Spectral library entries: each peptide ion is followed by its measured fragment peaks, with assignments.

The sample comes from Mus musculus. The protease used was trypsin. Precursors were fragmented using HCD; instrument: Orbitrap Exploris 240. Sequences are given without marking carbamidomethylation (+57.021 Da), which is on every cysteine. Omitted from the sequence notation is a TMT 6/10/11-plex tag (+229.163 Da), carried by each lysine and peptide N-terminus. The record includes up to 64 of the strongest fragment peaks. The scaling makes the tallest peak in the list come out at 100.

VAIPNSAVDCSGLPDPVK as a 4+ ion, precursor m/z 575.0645
• 110.070 2
• 120.079 5
• 133.041 5 [Imm-C(cam)]
• 133.059 4
• 143.116 2
• 159.090 2
• 169.131 9 [int(PV-CO)]
• 177.111 6
• 185.089 13 [int(PD-CO)]
• 197.125 3 [int(PV)]
• 212.100 12 [int(PN)]
• 213.084 24 [int(PD)]
• 215.100 3 [int(VD)]
• 230.166 10 [cleaved tag]
• 248.066 2 [int(CS)]
• 248.177 3
• 254.073 3
• 258.141 3 [int(SAV)]
• 276.061 4 [int(DC)]
• 281.120 13 [int(PNS-H2O)]
• 286.698 28 [y3++]
• 287.077 3 [int(CSG-H2O)]
• 299.130 4 [int(PNS)]
• 301.239 3 [a1]
• 305.087 4 [int(CSG)]
• 305.705 3
• 310.135 2 [int(PDP)]
• 325.146 3
• 329.233 7 [b1]
• 352.156 2
• 362.727 3
• 376.270 44 [y1]
• 392.735 3 [y5++]
• 397.236 12
• 400.270 39 [b2]
• 402.102 3
• 406.241 7
• 418.757 2
• 419.251 2
• 432.754 8
• 441.760 2
• 447.307 3
• 469.233 2 [int(PNSAV)]
• 473.321 3
• 475.337 22 [y2]
• 485.358 9 [a3]
• 512.349 3
• 513.352 100 [b3]
• 533.193 2
• 571.386 3
• 572.388 91 [y3]
• 584.257 3 [int(PNSAVD)]
• 610.368 6
• 662.398 3
• 687.413 10 [y4]
• 724.443 12 [b5]
• 784.464 22 [y5]
• 793.463 9 [b6-H2O]
• 811.473 7 [b6]
• 848.470 2
• 865.487 4 [b7-NH3]
• 882.509 17 [b7]
• 981.577 4 [b8]
• 1096.601 4 [b9]
Reliability: very strong

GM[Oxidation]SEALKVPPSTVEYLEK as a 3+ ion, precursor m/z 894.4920
• 110.070 12
• 120.079 6
• 175.116 5
• 228.106 7
• 230.166 69 [cleaved tag]
• 248.177 13
• 376.270 31 [y1]
• 403.244 6
• 454.258 6
• 505.311 22 [y2]
• 550.340 13
• 564.336 100
• 582.338 9
• 586.294 14 [b4-CH4SO]
• 596.335 44 [b7++]
• 599.872 38
• 611.294 10 [int(PPSTVE)]
• 613.870 62
• 616.304 6
• 618.393 25 [y3]
• 629.336 5
• 631.871 17
• 645.868 29 [b8++]
• 650.291 5 [b4]
• 657.330 14 [b5-CH4SO]
• 662.395 6
• 696.373 37 [y10++]
• 721.325 6 [b5]
• 770.413 14 [b6-CH4SO]
• 774.353 5
• 781.453 29 [y4]
• 787.439 10
• 804.960 6
• 834.406 7 [b6]
• 873.159 31 [parent-CH4SO+++]
• 887.436 7
• 910.494 26 [y5]
• 919.013 7
• 969.539 8
• 970.540 12
• 973.544 8
• 1001.047 6
• 1009.559 12 [y6]
• 1016.477 9
• 1068.611 5
• 1069.606 12
• 1071.618 8
• 1072.612 9
• 1099.671 6
• 1110.608 10 [y7]
• 1115.564 5
• 1127.663 32 [b7-CH4SO]
• 1191.662 8 [b7]
• 1197.638 11 [y8]
• 1226.730 21 [b8-CH4SO]
• 1234.616 5
• 1235.623 5
• 1294.688 24 [y9]
• 1373.729 5 [y10-H2O]
• 1391.738 79 [y10]
• 1490.809 6 [y11]
• 1491.802 8 [y11 isotope]
• 1629.817 8
• 1630.817 9
Reliability: very strong